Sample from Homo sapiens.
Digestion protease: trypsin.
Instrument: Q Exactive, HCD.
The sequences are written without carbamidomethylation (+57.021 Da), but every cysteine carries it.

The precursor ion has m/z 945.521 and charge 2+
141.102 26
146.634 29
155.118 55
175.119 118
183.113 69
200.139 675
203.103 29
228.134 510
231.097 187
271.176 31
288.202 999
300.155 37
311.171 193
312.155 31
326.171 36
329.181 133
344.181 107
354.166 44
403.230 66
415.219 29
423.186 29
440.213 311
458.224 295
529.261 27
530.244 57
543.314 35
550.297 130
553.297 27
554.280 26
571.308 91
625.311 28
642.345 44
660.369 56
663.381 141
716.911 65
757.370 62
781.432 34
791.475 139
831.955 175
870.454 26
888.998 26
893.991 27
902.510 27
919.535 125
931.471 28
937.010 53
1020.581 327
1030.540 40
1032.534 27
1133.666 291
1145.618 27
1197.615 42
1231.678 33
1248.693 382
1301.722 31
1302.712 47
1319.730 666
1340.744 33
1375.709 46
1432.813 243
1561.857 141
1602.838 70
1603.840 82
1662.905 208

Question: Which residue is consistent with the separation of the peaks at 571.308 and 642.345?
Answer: Here the gap is 71.037, a match for alanine (A) with its residue mass of 71.037.

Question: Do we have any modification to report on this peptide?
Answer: Negative.

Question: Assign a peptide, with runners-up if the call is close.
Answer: NITEIADLTQKIFDLR (0.99)

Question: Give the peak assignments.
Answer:
ion	m/z
y1+	175.119
a2+	200.139
int. TE-CO	203.103
b2+	228.134
int. TE	231.097
y2-NH3+	271.176
y2+	288.202
int. IAD	300.155
b3-H2O+	311.171
b3-NH3+	312.155
int. ITE-H2O	326.171
b3+	329.181
int. ITE	344.181
y3+	403.230
int. TEIA	415.219
b4-H2O+	440.213
b4+	458.224
a5+	543.314
y4+	550.297
b5-H2O+	553.297
b5-NH3+	554.280
b5+	571.308
b6+	642.345
y11++	660.369
y5+	663.381
y12++	716.911
b7+	757.370
y13++	781.432
y6+	791.475
y14++	831.955
b8+	870.454
y7-NH3+	902.510
y7+	919.535
p-NH3++	937.010
y8+	1020.581
y9+	1133.666
y10+	1248.693
y11-H2O+	1301.722
y11-NH3+	1302.712
y11+	1319.730
b12+	1340.744
y12+	1432.813
y13+	1561.857
b14+	1602.838
b14+ isotope	1603.840
y14+	1662.905

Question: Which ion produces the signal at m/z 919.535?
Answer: m/z 919.535 is identified as y7+, representing the last 7 residues (QKIFDLR), charge 1+.

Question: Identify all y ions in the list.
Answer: y1, y2, y3, y4, y5, y6, y7, y8, y9, y10, y11, y12, y13 and y14.

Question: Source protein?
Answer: Troponin I, cardiac muscle (TNNI3, P19429), residues 121 to 136.